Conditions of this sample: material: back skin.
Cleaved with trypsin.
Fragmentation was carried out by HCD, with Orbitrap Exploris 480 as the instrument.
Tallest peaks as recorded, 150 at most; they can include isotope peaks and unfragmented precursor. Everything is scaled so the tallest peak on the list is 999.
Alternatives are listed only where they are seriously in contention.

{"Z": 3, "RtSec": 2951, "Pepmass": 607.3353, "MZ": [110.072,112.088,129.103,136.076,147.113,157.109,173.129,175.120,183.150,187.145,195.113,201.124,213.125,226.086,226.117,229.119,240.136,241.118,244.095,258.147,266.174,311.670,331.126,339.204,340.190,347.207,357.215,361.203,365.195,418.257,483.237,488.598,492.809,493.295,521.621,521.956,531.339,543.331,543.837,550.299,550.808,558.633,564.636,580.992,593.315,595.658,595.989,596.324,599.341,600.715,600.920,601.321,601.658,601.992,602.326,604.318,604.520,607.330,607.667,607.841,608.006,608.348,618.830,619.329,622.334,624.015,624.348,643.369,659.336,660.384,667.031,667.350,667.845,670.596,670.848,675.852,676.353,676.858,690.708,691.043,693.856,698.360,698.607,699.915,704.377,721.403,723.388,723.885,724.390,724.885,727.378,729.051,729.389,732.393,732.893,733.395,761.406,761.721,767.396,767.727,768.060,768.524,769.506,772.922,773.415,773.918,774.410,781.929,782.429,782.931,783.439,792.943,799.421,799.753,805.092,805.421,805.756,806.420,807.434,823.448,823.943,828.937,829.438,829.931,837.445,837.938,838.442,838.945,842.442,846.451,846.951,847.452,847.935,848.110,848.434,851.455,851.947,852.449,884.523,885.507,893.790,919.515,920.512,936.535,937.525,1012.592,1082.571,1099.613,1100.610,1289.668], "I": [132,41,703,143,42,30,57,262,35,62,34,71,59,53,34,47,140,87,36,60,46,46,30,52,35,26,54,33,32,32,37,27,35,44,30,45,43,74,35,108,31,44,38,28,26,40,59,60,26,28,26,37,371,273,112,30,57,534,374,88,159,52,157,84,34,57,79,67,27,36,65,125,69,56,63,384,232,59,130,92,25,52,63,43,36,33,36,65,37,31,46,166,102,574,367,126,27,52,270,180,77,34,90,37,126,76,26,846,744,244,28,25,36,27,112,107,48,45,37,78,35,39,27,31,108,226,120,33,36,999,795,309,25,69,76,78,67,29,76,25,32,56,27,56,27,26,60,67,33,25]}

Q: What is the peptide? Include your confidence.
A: KEVLNHYLYEISRR
ID confidence: secure, 99%
Could also be: none close

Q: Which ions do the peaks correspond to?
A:
175.12: y1
418.26: y3
531.34: y4
266.17: y4++
660.38: y5
823.45: y6
936.54: y7
550.30: y8++
618.83: y9++
675.85: y10++
732.39: y11++
488.60: y11+++
781.93: y12++
521.62: y12+++
846.45: y13++
564.64: y13+++
258.15: b2
357.22: b3
721.40: b6
361.20: b6++
1289.67: b10
157.11: y1-H2O
919.52: y7-NH3
1082.57: y8-NH3
723.39: y11-H2O++
723.89: y11-NH3++
772.92: y12-H2O++
773.42: y12-NH3++
837.45: y13-H2O++
837.94: y13-NH3++
240.14: b2-H2O
241.12: b2-NH3
339.20: b3-H2O
340.19: b3-NH3
704.38: b6-NH3
601.66: prec-NH3+++
173.13: internal IS-CO
201.12: internal IS
229.12: internal EV
365.20: internal LNH
110.07: H immonium
112.09: R-NH3 immonium
136.08: Y immonium
521.96: y12+++ 13C
601.99: prec-NH3+++ 13C
602.33: prec-NH3+++ 13C2
619.33: y9++ 13C
676.35: y10++ 13C
676.86: y10++ 13C2
724.39: y11-NH3++ 13C
724.89: y11-NH3++ 13C2
732.89: y11++ 13C
733.40: y11++ 13C2
773.92: y12-NH3++ 13C
782.43: y12++ 13C
782.93: y12++ 13C2
783.44: y12++ 13C3
838.44: y13-NH3++ 13C
838.95: y13-NH3++ 13C2
846.95: y13++ 13C
847.45: y13++ 13C2
920.51: y7-NH3 13C